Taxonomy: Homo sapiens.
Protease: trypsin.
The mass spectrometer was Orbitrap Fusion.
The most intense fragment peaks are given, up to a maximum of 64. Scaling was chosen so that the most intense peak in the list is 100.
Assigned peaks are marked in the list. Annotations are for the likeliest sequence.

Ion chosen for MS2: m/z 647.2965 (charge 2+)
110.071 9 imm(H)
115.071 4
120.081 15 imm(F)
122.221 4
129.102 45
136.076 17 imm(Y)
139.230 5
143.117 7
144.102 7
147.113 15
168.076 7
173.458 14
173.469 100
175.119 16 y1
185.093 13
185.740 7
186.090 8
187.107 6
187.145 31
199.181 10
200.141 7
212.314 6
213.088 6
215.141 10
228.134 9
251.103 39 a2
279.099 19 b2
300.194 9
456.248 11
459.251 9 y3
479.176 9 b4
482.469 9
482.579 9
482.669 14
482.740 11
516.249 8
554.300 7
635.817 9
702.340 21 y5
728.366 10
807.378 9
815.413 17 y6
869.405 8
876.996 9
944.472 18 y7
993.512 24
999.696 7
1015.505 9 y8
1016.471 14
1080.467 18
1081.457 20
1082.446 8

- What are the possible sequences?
  1. DYAEIQDFHR - 0.99

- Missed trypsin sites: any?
  The peptide contains none.

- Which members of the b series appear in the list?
  b2 and b4.

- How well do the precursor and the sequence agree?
  From the calculated m/z, 647.2966, an error of -0.1 ppm follows.

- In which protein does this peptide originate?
  Partitioning defective 3 homolog (PARD3, Q8TEW0), residues 1079 to 1088.